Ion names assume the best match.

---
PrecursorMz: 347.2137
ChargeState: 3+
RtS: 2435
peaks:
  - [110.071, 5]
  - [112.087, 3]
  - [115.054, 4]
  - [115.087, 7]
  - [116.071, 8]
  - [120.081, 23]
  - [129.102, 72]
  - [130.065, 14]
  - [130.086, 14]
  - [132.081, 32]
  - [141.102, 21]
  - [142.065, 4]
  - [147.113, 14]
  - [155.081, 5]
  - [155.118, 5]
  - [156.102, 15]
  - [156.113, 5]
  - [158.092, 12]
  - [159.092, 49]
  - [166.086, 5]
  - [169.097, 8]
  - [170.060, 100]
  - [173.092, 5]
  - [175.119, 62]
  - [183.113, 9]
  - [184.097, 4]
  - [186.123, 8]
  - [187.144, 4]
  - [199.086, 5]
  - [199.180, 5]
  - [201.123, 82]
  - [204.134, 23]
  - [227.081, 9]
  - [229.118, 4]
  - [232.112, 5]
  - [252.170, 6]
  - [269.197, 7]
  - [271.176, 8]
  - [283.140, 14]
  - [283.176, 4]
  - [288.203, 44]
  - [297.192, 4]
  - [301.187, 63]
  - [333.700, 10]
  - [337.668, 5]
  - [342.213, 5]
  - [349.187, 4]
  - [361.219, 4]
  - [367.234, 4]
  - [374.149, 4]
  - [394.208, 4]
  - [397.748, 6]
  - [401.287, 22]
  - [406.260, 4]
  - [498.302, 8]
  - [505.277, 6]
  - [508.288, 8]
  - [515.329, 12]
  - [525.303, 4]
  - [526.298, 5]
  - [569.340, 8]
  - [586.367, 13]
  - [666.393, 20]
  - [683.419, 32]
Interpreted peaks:
  175.119 y1
  288.203 y2
  401.287 y3
  515.329 y4
  586.367 y5
  683.419 y6
  342.213 y6++
  406.260 y7++
  229.118 b2
  525.303 b5
  158.092 y1-NH3
  271.176 y2-NH3
  498.302 y4-NH3
  569.340 y5-NH3
  666.393 y6-NH3
  333.700 y6-NH3++
  397.748 y7-NH3++
  201.123 a2
  283.140 int(PAN)
  297.192 int(KPA)
  112.087 immonium R-NH3
Candidate sequences:
#1 DIKPANLLR (99%)
Molecular formula: C46H82N14O13; Monoisotopic mass: 1038.6186 Da; Error: +0.7 ppm; Intensity explained: 38%; Bond coverage: 7 of 8; Neutral mass: 1038.619 Da; Residues the ladder does not order: D1-I2

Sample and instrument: Source species: Synechococcus elongatus PCC 7942 = FACHB-805. Sample conditions: strain: PCC 7942; material: isolated thylakoid membranes; genotype: wild type; medium: BG11; treatment: growth light (40 µmol photons m-2 s-1); time: 14 days. Enzyme: trypsin. Mass spectrometer: Q Exactive.